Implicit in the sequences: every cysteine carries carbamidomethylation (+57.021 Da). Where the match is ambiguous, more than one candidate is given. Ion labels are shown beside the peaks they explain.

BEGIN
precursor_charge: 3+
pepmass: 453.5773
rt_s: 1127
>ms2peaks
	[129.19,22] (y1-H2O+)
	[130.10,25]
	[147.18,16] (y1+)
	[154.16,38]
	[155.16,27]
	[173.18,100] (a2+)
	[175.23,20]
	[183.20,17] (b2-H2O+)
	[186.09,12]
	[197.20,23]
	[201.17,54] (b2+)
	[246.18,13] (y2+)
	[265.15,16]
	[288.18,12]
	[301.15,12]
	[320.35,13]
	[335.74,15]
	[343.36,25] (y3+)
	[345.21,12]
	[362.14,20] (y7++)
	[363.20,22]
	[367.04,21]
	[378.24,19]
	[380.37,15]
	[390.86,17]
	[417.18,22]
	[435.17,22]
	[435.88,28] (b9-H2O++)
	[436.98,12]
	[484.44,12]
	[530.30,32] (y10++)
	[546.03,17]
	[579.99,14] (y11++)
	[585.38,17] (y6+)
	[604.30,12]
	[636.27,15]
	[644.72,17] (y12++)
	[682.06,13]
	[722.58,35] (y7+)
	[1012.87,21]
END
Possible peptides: {"AEVLSHHGGQPVK": "confident"}
Mods: none; Chemical formula: C59H95N19O18; Calculated monoisotopic mass: 1357.7102 Da; Error: -0.1 ppm; Cleavages seen: 8 of 12; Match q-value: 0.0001; Source protein: ArgE/DapE/Acy1 family protein (DR_2025, Q9RSU7); Protein's organism: Deinococcus radiodurans; Order not shown by the fragments: L4-H6, G8-Q10

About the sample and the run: The digest was prepared with trypsin. The fragments were produced by HCD. Fragment masses are of low resolution, good to about 0.5 m/z.